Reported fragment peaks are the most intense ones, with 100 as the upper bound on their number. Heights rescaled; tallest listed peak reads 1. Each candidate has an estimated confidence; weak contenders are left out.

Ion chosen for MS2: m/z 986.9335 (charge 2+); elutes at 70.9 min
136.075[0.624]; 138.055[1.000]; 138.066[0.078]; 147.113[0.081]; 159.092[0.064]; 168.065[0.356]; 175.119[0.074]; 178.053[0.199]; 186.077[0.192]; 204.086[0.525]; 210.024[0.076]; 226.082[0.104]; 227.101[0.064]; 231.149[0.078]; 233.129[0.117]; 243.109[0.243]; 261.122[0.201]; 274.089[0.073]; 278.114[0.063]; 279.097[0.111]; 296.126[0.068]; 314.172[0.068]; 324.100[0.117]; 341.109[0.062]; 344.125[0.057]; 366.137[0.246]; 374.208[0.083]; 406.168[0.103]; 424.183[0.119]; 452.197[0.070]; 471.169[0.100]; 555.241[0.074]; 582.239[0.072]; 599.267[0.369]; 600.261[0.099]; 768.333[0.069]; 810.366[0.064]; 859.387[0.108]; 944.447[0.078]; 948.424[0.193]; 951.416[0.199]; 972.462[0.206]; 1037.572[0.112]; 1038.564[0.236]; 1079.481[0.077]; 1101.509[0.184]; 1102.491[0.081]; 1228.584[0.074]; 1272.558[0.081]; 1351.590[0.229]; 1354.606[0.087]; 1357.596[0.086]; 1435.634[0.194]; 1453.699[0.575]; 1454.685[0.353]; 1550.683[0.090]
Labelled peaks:
y2 +NY: 296.13
y3 +Q: 424.18
b3 +KC(cam)Y: 452.20
b4 +F: 599.27
b6 +PY: 859.39
b7 +L: 972.46
b8 +E: 1101.51
b10 +NG: 1272.56
b11 +Y: 1435.63
y2-H2O: 278.11
y2-NH3: 279.10
b4-NH3: 582.24
int PYL: 374.21
int C(cam)YF: 471.17
imm Y: 136.08
First choice: KC(cam)YFPYLENGYNQNY - confident
Elemental formula: C91H121N21O27S
Calculated mass: 1971.8461 Da
Cleavages seen: 9 of 14

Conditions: Taxon: Homo sapiens. Sample details: material: depleted plasma; treatment: adalimumab; clinical group: axial spondyloarthritis, non-responder. Proteolytic enzyme: trypsin. Recorded on Q Exactive HF.